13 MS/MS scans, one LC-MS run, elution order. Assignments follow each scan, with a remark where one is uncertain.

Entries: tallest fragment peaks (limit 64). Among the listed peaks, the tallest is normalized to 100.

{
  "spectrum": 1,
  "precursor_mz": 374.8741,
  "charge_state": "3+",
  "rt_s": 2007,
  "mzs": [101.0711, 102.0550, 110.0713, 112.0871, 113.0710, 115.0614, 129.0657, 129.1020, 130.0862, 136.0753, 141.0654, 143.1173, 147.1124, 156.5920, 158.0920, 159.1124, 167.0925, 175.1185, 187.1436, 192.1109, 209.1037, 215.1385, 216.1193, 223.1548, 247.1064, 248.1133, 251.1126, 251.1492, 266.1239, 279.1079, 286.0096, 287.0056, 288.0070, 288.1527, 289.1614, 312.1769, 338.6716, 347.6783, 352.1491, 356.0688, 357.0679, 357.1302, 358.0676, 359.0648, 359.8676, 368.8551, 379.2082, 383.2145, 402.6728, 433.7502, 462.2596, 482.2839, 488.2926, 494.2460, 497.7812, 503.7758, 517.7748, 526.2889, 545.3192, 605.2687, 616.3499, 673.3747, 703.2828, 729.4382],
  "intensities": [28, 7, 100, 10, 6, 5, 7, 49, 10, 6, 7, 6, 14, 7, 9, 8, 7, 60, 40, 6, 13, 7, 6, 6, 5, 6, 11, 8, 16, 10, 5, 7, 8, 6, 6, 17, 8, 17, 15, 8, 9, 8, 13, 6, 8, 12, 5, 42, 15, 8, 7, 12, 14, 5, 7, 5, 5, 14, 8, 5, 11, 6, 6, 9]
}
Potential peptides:
1. AGAH[Carbamidomethyl]LQGGAKR (prob. 70%)
Marked peaks: {"101.0711": "a2", "110.0713": "imm(H)", "112.0871": "imm(R-NH3)", "129.0657": "b2", "158.0920": "y1-NH3", "175.1185": "y1", "379.2082": "int. AH[Carbamidomethyl]L", "462.2596": "y8^2+", "488.2926": "y5", "497.7812": "y9^2+", "517.7748": "y10-NH3^2+", "526.2889": "y10^2+", "616.3499": "y6", "729.4382": "y7"}

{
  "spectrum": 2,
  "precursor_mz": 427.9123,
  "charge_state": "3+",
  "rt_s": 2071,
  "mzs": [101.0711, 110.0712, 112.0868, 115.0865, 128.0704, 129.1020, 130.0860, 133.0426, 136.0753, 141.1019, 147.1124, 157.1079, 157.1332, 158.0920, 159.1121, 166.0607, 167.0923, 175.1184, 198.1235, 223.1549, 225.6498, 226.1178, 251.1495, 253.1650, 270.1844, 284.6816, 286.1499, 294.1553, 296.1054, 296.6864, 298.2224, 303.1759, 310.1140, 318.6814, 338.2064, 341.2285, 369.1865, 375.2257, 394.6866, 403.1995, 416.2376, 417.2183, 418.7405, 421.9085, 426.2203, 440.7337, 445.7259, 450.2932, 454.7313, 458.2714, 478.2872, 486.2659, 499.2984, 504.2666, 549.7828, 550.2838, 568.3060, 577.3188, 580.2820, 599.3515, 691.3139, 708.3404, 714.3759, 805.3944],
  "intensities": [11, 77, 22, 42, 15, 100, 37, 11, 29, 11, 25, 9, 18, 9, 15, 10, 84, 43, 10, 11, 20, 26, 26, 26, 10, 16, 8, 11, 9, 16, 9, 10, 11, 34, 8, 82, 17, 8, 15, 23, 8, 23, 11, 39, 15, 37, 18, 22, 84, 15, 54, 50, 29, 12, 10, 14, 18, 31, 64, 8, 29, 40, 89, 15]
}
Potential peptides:
1. LRSEIDH[Carbamidomethyl]VKK (prob. 65%)
2. LRSEIDHVK[Carbamidomethyl]K (prob. 5%)
Marked peaks (first sequence): {"110.0712": "imm(H)", "112.0868": "imm(R-NH3)", "129.1020": "y1-H2O", "130.0860": "y1-NH3", "147.1124": "y1", "253.1650": "b2-NH3", "284.6816": "y4^2+", "421.9085": "precursor-H2O^3+", "445.7259": "b7-H2O^2+", "454.7313": "b7^2+", "458.2714": "a4", "486.2659": "b4", "504.2666": "b8^2+", "599.3515": "b5", "714.3759": "b6"}

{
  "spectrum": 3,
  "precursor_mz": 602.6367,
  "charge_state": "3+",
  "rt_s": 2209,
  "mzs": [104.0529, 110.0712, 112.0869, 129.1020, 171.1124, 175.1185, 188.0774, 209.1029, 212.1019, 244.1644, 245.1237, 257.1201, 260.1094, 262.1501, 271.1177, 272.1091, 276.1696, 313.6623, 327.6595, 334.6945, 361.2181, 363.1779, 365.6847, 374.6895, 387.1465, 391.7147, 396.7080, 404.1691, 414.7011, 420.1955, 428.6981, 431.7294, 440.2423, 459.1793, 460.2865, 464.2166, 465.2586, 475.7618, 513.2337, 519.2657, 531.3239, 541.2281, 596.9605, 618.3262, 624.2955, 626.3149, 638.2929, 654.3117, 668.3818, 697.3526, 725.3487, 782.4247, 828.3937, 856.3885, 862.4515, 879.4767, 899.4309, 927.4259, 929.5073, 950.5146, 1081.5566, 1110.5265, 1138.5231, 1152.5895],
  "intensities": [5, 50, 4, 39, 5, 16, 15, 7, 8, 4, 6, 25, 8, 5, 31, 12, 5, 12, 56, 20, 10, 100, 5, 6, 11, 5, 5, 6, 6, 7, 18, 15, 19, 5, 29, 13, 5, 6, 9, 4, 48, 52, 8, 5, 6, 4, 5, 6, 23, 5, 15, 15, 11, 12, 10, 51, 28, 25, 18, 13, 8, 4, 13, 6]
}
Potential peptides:
1. RSC[Carbamidomethyl]HLAMAPNHAVVSR (prob. 99%)
Bonds covered: 13 of 15; Specificity: one end was not made by the enzyme
Marked peaks: {"104.0529": "imm(M)", "110.0712": "imm(H)", "112.0869": "imm(R-NH3)", "171.1124": "int. AV", "175.1185": "y1", "209.1029": "int. HA", "212.1019": "int. PN", "245.1237": "y2-NH3", "262.1501": "y2", "271.1177": "b4^2+", "327.6595": "b5^2+", "334.6945": "y6^2+", "361.2181": "y3", "363.1779": "b6^2+", "387.1465": "b3-NH3", "391.7147": "y7^2+", "404.1691": "b3", "420.1955": "int. APNH", "428.6981": "b7^2+", "431.7294": "y8-NH3^2+", "440.2423": "y8^2+", "460.2865": "y4", "464.2166": "b8^2+", "475.7618": "y9^2+", "513.2337": "a4", "519.2657": "int. PNHAV", "531.3239": "y5", "541.2281": "b4", "596.9605": "precursor-NH3^3+", "626.3149": "a5", "638.2929": "b11^2+", "654.3117": "b5", "668.3818": "y6", "697.3526": "a6", "725.3487": "b6", "782.4247": "y7", "828.3937": "a7", "856.3885": "b7", "862.4515": "y8-NH3", "879.4767": "y8", "899.4309": "a8", "927.4259": "b8", "950.5146": "y9", "1081.5566": "y10", "1110.5265": "a10", "1138.5231": "b10", "1152.5895": "y11"}

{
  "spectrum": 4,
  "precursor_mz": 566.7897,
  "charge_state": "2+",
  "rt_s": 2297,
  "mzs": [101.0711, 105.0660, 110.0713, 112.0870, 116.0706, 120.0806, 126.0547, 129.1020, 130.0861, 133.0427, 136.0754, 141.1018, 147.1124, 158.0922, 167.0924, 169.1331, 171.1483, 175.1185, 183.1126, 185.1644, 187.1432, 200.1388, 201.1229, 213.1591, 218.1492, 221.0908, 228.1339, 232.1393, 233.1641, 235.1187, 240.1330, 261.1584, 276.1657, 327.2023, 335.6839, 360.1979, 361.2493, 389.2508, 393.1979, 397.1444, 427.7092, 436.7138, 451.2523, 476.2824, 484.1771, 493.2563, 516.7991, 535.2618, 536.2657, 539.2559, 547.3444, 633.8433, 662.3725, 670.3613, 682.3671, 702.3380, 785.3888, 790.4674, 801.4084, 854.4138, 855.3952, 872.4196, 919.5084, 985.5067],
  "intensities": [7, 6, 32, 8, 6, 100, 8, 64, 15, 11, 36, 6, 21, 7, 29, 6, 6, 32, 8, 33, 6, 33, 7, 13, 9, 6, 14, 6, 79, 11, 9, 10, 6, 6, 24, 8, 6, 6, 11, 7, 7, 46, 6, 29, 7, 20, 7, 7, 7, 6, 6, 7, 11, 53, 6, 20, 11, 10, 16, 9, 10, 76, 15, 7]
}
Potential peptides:
1. FISDH[Carbamidomethyl]SITR (prob. 75%)
Marked peaks: {"110.0713": "imm(H)", "112.0870": "imm(R-NH3)", "120.0806": "imm(F)", "158.0922": "y1-NH3", "175.1185": "y1", "183.1126": "int. IS-H2O", "201.1229": "int. IS", "233.1641": "a2", "261.1584": "b2", "276.1657": "y2", "335.6839": "y5^2+", "389.2508": "y3", "393.1979": "y6^2+", "397.1444": "int. SDH[Carbamidomethyl]", "427.7092": "y7-H2O^2+", "436.7138": "y7^2+", "476.2824": "y4", "484.1771": "int. SDH[Carbamidomethyl]S", "493.2563": "y8^2+", "670.3613": "y5", "785.3888": "y6", "854.4138": "y7-H2O", "855.3952": "y7-NH3", "872.4196": "y7", "985.5067": "y8"}

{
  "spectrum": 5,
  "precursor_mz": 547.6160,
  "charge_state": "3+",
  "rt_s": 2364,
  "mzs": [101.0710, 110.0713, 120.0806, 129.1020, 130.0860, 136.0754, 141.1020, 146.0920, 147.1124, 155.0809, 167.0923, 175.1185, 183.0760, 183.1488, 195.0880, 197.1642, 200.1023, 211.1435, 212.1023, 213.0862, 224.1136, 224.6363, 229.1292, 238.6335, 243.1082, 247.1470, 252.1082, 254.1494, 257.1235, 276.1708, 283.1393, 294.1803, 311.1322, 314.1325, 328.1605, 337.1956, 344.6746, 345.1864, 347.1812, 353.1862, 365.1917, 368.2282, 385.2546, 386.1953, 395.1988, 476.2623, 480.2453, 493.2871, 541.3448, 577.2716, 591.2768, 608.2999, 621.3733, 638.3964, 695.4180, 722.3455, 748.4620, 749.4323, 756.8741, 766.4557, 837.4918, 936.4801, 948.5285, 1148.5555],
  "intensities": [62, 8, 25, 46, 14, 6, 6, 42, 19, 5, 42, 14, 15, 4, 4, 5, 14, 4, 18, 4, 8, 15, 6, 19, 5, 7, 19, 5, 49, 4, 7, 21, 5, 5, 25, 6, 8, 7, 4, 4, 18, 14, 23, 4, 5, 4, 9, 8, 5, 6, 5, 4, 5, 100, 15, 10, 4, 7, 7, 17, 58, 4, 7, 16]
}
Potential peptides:
1. RHQYHIRAYD[Carbamidomethyl]PK (prob. 25%)
2. RHQYH[Carbamidomethyl]IRAYDPK (prob. 5%)
Marked peaks (first sequence): {"101.0710": "imm(Q)", "110.0713": "imm(H)", "129.1020": "y1-H2O", "130.0860": "y1-NH3", "136.0754": "imm(Y)", "147.1124": "y1", "395.1988": "y6-NH3^2+", "722.3455": "b5"}

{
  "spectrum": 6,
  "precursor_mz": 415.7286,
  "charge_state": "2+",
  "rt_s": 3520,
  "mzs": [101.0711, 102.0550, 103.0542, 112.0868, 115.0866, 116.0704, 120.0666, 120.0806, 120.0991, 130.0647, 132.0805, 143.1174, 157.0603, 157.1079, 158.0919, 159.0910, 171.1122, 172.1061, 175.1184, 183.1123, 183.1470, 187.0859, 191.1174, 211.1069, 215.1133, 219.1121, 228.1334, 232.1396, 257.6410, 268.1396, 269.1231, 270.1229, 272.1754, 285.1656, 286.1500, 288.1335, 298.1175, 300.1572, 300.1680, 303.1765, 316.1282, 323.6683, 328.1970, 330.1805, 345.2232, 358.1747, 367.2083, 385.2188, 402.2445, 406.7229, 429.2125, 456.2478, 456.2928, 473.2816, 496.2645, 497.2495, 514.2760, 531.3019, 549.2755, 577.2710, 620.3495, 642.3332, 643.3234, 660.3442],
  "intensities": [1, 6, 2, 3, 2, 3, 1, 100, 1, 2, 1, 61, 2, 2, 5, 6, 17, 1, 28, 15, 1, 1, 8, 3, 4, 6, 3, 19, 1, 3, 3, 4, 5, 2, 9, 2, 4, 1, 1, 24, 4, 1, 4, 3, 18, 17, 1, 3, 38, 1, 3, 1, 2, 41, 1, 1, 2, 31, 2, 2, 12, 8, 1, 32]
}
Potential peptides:
1. Q[Ammonia-loss]VFAVQR (prob. 75%)
Marked peaks: {"101.0711": "imm(Q)", "112.0868": "imm(R-NH3)", "120.0806": "imm(F)", "143.1174": "int. AV-CO", "157.1079": "y1-H2O", "158.0919": "y1-NH3", "171.1122": "int. AV", "175.1184": "y1", "183.1123": "a2", "191.1174": "int. FA-CO", "211.1069": "b2", "219.1121": "int. FA", "228.1334": "int. VQ", "285.1656": "y2-H2O", "286.1500": "y2-NH3", "303.1765": "y2", "330.1805": "a3", "358.1747": "b3", "385.2188": "y3-NH3", "402.2445": "y3", "406.7229": "precursor-H2O^2+", "429.2125": "b4", "473.2816": "y4", "620.3495": "y5"}

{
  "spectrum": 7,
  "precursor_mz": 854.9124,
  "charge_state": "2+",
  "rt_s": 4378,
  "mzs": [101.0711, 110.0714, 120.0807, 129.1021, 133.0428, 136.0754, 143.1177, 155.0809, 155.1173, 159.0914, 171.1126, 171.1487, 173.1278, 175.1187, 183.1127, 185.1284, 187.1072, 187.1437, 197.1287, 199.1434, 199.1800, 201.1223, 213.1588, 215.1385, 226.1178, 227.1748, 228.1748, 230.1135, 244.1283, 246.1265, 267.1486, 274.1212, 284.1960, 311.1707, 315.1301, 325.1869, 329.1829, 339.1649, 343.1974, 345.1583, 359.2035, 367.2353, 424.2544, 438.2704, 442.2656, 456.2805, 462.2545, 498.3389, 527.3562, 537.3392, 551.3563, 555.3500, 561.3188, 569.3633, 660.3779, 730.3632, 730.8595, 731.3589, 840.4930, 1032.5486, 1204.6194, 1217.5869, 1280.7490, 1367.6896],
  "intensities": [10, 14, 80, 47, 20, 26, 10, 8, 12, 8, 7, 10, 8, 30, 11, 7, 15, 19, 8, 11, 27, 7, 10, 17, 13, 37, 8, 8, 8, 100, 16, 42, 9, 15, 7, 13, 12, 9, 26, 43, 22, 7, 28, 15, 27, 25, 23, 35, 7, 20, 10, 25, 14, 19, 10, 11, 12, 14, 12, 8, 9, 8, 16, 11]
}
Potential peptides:
1. C[Carbamidomethyl]LAENAGDVAFVKDVT (prob. 65%)
Marked peaks: {"120.0807": "imm(F)", "133.0428": "a1", "201.1223": "y2-H2O", "246.1265": "a2", "274.1212": "b2", "315.1301": "int. AEN", "343.1974": "int. VKD", "345.1583": "b3", "442.2656": "int. VKDV", "462.2545": "y4", "561.3188": "y5", "1032.5486": "y10-H2O"}

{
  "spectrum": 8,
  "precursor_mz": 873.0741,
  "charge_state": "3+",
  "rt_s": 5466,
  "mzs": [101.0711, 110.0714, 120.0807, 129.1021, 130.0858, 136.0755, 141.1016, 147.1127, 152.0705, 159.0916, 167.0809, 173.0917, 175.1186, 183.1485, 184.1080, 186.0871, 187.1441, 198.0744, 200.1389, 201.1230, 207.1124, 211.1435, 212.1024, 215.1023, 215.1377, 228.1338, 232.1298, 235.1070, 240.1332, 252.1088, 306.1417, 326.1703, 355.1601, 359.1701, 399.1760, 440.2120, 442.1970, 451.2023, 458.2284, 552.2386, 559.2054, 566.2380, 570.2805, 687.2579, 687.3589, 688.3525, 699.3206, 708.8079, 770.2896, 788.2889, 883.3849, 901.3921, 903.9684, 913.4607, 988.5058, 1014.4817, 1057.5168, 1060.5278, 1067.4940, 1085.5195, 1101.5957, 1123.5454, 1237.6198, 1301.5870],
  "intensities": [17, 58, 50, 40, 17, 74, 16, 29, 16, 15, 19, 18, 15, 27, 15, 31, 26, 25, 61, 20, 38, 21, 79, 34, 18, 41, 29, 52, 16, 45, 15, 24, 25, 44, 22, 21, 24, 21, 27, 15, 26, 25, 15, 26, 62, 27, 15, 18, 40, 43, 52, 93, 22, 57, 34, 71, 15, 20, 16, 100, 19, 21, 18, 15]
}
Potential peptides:
1. GGHFC[Carbamidomethyl]GATLIAPNFVM[Oxidation]SAAHC[Carbamidomethyl]VANV (prob. 90%)
Bonds covered: 9 of 24; Specificity: one end was not made by the enzyme
Marked peaks: {"110.0714": "imm(H)", "120.0807": "imm(F)", "215.1023": "y2-NH3", "232.1298": "y2", "252.1088": "b3", "359.1701": "int. PNF", "399.1760": "b4", "442.1970": "b9-H2O^2+", "451.2023": "b9^2+", "559.2054": "b5", "687.2579": "b7", "699.3206": "y6", "770.2896": "b8-H2O", "883.3849": "b9-H2O", "901.3921": "b9", "1014.4817": "b10", "1057.5168": "a11", "1067.4940": "b11-H2O", "1085.5195": "b11"}

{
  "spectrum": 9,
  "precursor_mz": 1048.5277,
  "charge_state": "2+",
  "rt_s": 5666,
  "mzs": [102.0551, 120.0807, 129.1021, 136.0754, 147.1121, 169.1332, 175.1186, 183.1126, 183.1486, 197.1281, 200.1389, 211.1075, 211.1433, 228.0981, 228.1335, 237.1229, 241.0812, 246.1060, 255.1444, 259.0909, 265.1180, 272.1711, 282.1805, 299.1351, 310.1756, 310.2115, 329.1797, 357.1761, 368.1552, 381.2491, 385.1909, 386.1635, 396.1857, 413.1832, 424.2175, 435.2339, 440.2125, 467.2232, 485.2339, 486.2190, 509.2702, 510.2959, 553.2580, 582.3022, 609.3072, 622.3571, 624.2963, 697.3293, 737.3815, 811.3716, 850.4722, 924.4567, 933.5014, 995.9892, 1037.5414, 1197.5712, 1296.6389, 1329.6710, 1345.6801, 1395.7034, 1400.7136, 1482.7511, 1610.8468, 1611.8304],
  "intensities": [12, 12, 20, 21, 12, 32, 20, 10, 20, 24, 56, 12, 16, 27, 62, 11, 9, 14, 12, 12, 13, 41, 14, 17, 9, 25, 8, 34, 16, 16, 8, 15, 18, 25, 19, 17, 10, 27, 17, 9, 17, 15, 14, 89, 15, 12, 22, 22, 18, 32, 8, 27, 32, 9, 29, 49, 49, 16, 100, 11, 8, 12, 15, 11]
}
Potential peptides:
1. NLEEPLASTYQDILYQAK (prob. 98%)
Bonds covered: 9 of 17; Specificity: one end was not made by the enzyme
Marked peaks: {"102.0551": "imm(E)", "129.1021": "y1-H2O", "136.0754": "imm(Y)", "147.1121": "y1", "200.1389": "a2", "211.1075": "b2-NH3", "228.1335": "b2", "282.1805": "int. PLA", "329.1797": "a3", "357.1761": "b3", "486.2190": "b4", "509.2702": "y4", "622.3571": "y5", "850.4722": "y7", "1329.6710": "y11", "1400.7136": "y12", "1610.8468": "y14"}

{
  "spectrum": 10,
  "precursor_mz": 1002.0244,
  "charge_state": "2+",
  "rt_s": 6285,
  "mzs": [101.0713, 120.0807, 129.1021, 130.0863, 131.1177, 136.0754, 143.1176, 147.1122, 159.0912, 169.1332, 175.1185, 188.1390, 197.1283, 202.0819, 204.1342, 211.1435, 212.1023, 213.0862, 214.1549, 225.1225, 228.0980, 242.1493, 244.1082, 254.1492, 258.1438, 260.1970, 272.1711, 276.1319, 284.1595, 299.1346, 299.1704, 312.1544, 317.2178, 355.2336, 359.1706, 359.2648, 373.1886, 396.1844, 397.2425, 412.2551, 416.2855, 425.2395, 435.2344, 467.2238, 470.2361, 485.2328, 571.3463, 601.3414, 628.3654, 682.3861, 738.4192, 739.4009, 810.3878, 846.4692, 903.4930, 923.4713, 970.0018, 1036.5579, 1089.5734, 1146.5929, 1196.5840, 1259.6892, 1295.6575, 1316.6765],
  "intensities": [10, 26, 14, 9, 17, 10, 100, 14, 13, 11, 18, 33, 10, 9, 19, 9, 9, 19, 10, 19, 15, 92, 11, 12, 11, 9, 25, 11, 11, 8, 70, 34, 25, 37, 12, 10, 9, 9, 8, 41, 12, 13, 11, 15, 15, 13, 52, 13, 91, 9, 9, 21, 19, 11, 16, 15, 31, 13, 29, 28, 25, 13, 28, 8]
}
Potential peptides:
1. IQLMNSGIGWFQPD[Carbamidomethyl]VLK (prob. 70%)
Marked peaks: {"101.0713": "imm(Q)", "120.0807": "imm(F)", "129.1021": "y1-H2O", "130.0863": "y1-NH3", "147.1122": "y1", "159.0912": "imm(W)", "214.1549": "a2", "225.1225": "b2-NH3", "242.1493": "b2", "258.1438": "int. SGI", "260.1970": "y2", "355.2336": "b3", "359.2648": "y3", "373.1886": "int. QLM", "628.3654": "y5", "738.4192": "y6-H2O", "739.4009": "y6-NH3", "903.4930": "y7", "1089.5734": "y8", "1146.5929": "y9"}

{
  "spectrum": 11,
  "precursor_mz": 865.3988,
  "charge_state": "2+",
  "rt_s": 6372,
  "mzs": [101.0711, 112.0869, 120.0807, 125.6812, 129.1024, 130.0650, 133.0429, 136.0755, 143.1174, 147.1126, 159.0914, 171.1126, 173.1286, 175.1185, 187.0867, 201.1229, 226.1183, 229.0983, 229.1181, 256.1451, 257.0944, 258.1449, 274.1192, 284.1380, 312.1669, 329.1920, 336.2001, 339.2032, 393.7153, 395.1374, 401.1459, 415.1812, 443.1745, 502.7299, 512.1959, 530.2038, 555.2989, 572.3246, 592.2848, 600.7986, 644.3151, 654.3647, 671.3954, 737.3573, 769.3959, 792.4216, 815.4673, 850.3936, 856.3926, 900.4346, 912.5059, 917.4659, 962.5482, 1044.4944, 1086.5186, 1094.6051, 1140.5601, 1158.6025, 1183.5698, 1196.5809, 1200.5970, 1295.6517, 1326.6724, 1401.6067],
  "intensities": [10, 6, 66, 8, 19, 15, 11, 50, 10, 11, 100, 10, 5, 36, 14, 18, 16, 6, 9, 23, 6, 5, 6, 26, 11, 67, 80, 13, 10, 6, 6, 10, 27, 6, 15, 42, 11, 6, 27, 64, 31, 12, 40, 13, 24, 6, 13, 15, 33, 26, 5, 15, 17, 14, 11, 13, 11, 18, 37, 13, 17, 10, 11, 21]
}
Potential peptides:
1. C[Pyro-carbamidomethyl]LWSPWMDVSRPGR (prob. 75%)
Marked peaks: {"112.0869": "imm(R-NH3)", "159.0914": "imm(W)", "175.1185": "y1", "229.0983": "a2", "256.1451": "int. PW-CO", "257.0944": "b2", "274.1192": "int. WS", "284.1380": "int. PW", "312.1669": "y3-NH3", "329.1920": "y3", "393.7153": "y7^2+", "415.1812": "a3", "443.1745": "b3", "512.1959": "b4-H2O", "530.2038": "b4", "555.2989": "y5-NH3", "572.3246": "y5", "592.2848": "y10-NH3^2+", "600.7986": "y10^2+", "644.3151": "y11^2+", "654.3647": "y6-NH3", "671.3954": "y6", "737.3573": "y12^2+", "769.3959": "y7-NH3", "856.3926": "precursor-H2O^2+", "900.4346": "y8-NH3", "917.4659": "y8", "1086.5186": "y9-NH3", "1183.5698": "y10-NH3", "1200.5970": "y10", "1401.6067": "b11"}

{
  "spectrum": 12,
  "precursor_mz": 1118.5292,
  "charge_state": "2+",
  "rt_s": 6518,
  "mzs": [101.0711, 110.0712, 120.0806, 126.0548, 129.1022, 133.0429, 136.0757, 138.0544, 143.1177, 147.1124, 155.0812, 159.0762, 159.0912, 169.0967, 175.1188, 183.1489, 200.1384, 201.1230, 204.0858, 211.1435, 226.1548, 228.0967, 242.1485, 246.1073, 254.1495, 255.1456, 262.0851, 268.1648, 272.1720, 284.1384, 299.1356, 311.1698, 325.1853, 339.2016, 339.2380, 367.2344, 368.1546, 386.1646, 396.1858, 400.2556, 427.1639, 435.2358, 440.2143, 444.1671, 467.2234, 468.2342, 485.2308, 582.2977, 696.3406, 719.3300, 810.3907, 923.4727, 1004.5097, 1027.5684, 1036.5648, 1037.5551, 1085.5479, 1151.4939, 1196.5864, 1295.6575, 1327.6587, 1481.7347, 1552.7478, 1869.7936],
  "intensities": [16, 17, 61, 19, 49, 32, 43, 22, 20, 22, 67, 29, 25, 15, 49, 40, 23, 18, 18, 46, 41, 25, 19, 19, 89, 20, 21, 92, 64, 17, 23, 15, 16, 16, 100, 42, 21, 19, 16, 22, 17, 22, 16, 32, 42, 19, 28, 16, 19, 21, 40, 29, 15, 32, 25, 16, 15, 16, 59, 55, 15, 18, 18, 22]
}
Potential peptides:
1. IPGVPWC[Carbamidomethyl]FKPLQE[Carbamidomethyl]AEC[Carbamidomethyl]TF (prob. 20%)
2. IPGVPWC[Carbamidomethyl]FKPLQEAE[Carbamidomethyl]C[Carbamidomethyl]TF (prob. 20%)
Marked peaks (first sequence): {"101.0711": "imm(Q)", "120.0806": "imm(F)", "133.0429": "imm(C(cam))", "159.0912": "imm(W)", "183.1489": "a2", "211.1435": "b2", "254.1495": "int. PGV", "268.1648": "b3", "339.2016": "int. PLQ", "339.2380": "a4", "367.2344": "b4", "368.1546": "int. QE[Carbamidomethyl]A-H2O", "386.1646": "int. QE[Carbamidomethyl]A", "427.1639": "y3", "444.1671": "int. PWC[Carbamidomethyl]", "719.3300": "int. PWC[Carbamidomethyl]FK", "810.3907": "b7", "1085.5479": "b9", "1151.4939": "y9", "1869.7936": "y14"}

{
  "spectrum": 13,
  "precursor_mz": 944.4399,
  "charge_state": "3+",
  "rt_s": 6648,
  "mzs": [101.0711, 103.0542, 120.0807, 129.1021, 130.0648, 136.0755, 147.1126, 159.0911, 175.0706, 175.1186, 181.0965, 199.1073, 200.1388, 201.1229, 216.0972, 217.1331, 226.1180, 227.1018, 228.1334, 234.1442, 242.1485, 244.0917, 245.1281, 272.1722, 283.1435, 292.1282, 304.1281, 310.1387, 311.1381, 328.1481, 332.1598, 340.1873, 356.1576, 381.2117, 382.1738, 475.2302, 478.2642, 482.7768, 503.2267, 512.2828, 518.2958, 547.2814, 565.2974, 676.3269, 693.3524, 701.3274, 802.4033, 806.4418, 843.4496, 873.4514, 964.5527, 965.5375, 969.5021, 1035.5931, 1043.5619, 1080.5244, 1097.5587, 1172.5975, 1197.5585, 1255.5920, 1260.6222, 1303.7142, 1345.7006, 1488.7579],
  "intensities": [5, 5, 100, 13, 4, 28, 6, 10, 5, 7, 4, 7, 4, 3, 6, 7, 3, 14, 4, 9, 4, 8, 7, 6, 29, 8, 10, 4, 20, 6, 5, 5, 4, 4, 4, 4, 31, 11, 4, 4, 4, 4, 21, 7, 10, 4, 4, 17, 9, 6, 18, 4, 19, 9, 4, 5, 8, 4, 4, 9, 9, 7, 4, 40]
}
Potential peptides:
1. SSFPETMNKWN[Deamidated]TFYQYLQSPFSK (prob. 40%)
2. SSFPETMN[Deamidated]KWNTFYQYLQSPFSK (prob. 30%)
3. SSFPETMNKWNTFYQYLQSPFSK selected as M+1 (prob. 15%)
Marked peaks (first sequence): {"101.0711": "imm(Q)", "120.0807": "imm(F)", "129.1021": "y1-H2O", "136.0755": "imm(Y)", "147.1126": "y1", "159.0911": "imm(W)", "175.0706": "b2", "199.1073": "int. PE-CO", "216.0972": "int. QS", "217.1331": "int. FP-CO", "227.1018": "int. PE", "234.1442": "y2", "242.1485": "int. LQ", "245.1281": "int. FP", "283.1435": "int. FY-CO", "292.1282": "int. YQ", "304.1281": "b3-H2O", "310.1387": "int. PET-H2O", "311.1381": "int. FY", "328.1481": "int. PET", "332.1598": "int. SFP", "381.2117": "y3", "475.2302": "int. TMNK", "478.2642": "y4", "547.2814": "y5-H2O", "565.2974": "y5", "676.3269": "y6-NH3", "693.3524": "y6", "701.3274": "int. PETMNK", "806.4418": "y7", "969.5021": "y8", "1080.5244": "y9-NH3", "1097.5587": "y9", "1255.5920": "y20^2+", "1260.6222": "y10"}

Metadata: The study covers Mycobacterium tuberculosis and Homo sapiens. Sample conditions: extract: FASP tryptic digest. Proteins were digested with trypsin. Spectra from Q Exactive, fragmentation method HCD.